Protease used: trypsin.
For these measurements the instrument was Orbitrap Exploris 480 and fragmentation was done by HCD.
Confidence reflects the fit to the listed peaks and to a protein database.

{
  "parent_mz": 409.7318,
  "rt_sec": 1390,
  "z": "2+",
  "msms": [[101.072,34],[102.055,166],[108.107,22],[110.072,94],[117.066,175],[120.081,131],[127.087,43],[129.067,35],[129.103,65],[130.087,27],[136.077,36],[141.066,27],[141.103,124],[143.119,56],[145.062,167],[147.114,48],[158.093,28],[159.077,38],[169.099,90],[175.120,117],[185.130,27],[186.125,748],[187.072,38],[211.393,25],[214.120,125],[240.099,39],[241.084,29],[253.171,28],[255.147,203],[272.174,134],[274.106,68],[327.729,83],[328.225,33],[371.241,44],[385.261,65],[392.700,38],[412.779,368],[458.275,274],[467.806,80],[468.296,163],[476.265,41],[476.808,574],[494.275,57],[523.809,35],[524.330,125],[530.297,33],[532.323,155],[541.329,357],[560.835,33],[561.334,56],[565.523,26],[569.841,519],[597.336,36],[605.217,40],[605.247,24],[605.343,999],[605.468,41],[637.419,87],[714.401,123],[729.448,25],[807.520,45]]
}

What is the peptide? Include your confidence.
NVFSVPR
Confidence in the match: very strong

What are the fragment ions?
imm F (120.081) | y1-NH3 (158.093) | y1 (175.120) | a2 (186.125) | b2 (214.120) | y2-NH3 (255.147) | y2 (272.174) | y3 (371.241) | y4 (458.275) | y5 (605.343)

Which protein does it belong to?
2-alkenal reductase (C3Y92_06095, A0A4P6HJ17, Solidesulfovibrio carbinolicus), residues 93 to 99.

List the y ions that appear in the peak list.
y1, y2, y3, y4 and y5.

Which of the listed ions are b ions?
b2.